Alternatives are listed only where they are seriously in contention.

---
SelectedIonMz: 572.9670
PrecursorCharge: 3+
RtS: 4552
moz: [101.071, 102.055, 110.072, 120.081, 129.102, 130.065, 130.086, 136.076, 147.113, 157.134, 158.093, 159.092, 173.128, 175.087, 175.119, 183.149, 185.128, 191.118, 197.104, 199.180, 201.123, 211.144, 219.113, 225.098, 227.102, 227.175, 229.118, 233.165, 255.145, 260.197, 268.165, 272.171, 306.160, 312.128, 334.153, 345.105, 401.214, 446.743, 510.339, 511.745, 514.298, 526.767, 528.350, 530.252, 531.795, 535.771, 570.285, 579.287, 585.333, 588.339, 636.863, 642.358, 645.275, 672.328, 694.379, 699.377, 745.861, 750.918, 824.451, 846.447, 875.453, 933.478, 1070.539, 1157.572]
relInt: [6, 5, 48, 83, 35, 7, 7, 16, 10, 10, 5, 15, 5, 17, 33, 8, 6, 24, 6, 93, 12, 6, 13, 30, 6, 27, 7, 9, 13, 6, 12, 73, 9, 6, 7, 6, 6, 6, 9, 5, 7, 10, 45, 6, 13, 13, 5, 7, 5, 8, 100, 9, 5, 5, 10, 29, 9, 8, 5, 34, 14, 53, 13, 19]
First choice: LLFWSHSFGGAIEPR
Conf.: 99%
Other possibilities: none
Calculated mass: 1715.8784 Da | Mass error: +0.5 ppm | Cleavages seen: 13 of 14 | Precursor neutral mass: 1715.879 Da
Fragment matches:
199.18,a2
120.08,immonium F
272.17,y2
933.48,y9
110.07,immonium H
846.45,y8
175.12,y1
225.10,int(SH)
699.38,y7
227.18,b2
1157.57,y11
159.09,immonium W
535.77,y10^2
1070.54,y10
255.15,y2-NH3
526.77,y10-H2O^2
157.13,int(AI-CO)
306.16,int(FW-CO)
642.36,y6
745.86,y13^2
514.30,y4
579.29,y11^2
334.15,int(FW)
197.10,int(SH-CO)
401.21,y3
312.13,int(SHS)
185.13,int(AI)
227.10,int(EP)
570.29,y11-H2O^2
672.33,y12^2
585.33,y5
158.09,y1-NH3
102.06,immonium E

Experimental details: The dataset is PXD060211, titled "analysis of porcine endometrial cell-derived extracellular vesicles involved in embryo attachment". Biological source: Sus scrofa domesticus. The study asks how hormone treatment of primary porcine endometrial cells changes the protein cargo of their secreted extracellular vesicles and their effect on embryo attachment. Vesicles from untreated cells and from cells treated with diestrus-like estradiol plus progesterone were compared by proteomics, with three biological replicates per group. Conditions of this sample: strain: primary endometrial cells; material: extracellular vesicles from cell culture medium; medium: DMEM without fetal bovine serum. enzyme=trypsin. Acquisition was done on Q Exactive.